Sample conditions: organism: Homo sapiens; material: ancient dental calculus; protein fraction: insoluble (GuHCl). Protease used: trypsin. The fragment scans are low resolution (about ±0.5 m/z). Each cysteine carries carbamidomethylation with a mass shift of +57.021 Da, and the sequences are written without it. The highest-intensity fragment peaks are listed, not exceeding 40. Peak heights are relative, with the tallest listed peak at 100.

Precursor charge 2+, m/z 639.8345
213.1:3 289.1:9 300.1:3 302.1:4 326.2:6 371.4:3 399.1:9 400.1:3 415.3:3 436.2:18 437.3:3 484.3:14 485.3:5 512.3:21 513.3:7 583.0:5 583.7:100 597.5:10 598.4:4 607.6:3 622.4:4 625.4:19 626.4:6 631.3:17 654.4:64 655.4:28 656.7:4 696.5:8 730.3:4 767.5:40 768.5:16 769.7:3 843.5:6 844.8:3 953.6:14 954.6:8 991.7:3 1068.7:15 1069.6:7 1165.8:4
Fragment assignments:
289.1  y3
436.2  y4
654.4  y6
767.5  y7
953.6  y8
1068.7  y9
1165.8  y10
326.2  b3
512.3  b4
625.4  b5
696.5  b6
843.5  b7
607.6  b5-H2O
484.3  a4
597.5  a5
583.7  y10++ or y5
437.3  y4 iso1
513.3  b4 iso1
626.4  b5 iso1
655.4  y6 iso1
768.5  y7 iso1
954.6  y8 iso1
1069.6  y9 iso1
Suggested sequence: LPDWLAFFGGR
Estimated confidence: 99%
Mods: none
Matched intensity: 84%
Backbone bonds with an ion: 8 of 10
Precursor neutral mass: 1277.654 Da
Stretches of unproven order: G9-R11